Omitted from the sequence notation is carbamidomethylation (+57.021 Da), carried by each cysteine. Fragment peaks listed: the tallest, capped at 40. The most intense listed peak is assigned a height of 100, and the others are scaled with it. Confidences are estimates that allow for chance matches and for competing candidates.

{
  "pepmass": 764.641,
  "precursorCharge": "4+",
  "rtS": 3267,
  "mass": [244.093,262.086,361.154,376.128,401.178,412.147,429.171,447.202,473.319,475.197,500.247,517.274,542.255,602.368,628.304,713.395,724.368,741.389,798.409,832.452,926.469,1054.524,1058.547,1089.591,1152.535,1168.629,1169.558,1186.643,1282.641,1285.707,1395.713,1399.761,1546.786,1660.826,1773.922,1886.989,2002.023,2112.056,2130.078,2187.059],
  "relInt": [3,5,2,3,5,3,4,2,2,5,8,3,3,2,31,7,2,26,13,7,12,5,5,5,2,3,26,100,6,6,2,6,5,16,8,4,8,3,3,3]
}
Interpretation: REDVQIGQQDLLNM[+15.9949]NVPGSITEEGIRK
Estimated probability: 0.99
Chemical formula: C127H215N39O46S; Calculated monoisotopic mass: 3054.5404 Da; Explained intensity: 95%; Taxon: Sordaria macrospora
Identified fragments:
y4	473.319
y5	602.368
y7	832.452
y10	1089.591
y11	1186.643
y12	1285.707
y13	1399.761
y14	1546.786
y15	1660.826
y16	1773.922
y17	1886.989
y18	2002.023
y19	2130.078
b3	401.178
b4	500.247
b5	628.304
b6	741.389
b7	798.409
b8	926.469
b9	1054.524
b10	1169.558
b11	1282.641
b12	1395.713
y6-H2O	713.395
y11-H2O	1168.629
y19-H2O	2112.056
b6-NH3	724.368
b10-NH3	1152.535
int QD	244.093
int NM[+15.9949]	262.086
int M[+15.9949]NV	361.154
int NM[+15.9949]N	376.128
int GQQD	429.171
int NM[+15.9949]NV	475.197

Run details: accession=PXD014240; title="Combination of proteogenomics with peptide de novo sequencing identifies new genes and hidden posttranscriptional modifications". Taxon: Sordaria macrospora. Conditions of this sample: strain: R19027 (wild type); genotype: wild type; genome: PRJNA391581; material: mycelium; time: 7 days; medium: BMM liquid medium; method: trypsin digestion, pH 8. The protein sample was treated with trypsin for digestion.